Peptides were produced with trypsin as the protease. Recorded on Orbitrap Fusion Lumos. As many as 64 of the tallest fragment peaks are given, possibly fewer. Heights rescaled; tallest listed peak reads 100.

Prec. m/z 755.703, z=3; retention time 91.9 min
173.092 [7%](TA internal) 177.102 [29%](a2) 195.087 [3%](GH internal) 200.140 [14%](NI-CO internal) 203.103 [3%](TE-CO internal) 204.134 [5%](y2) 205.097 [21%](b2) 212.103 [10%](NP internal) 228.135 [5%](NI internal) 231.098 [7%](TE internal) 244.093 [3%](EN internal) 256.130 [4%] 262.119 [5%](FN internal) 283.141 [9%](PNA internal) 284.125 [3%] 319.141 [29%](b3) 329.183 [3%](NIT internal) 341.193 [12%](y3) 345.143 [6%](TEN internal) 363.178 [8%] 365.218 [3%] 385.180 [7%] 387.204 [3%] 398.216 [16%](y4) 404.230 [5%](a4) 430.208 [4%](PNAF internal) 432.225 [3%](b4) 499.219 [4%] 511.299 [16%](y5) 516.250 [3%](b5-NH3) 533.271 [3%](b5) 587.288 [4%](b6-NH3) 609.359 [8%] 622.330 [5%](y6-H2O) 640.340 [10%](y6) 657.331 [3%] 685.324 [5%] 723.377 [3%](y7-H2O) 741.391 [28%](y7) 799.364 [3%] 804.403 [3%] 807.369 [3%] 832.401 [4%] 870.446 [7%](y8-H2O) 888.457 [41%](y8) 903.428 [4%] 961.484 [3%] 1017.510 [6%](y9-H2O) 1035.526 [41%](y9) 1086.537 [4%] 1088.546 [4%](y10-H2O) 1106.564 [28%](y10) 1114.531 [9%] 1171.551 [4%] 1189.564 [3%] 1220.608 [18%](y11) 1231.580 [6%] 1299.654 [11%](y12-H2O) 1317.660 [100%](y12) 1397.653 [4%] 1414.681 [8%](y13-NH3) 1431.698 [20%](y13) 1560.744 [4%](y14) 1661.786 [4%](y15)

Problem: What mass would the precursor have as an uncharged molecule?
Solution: 2264.087 Da [(m/z − 1.00728) × 3].

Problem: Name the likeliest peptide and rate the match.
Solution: GFNITATENPNAFFTELGHGK
Match confidence: 99%

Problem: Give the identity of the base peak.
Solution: m/z 1317.660 is assigned as y12, that is, the last 12 residues (PNAFFTELGHGK), charge 1+.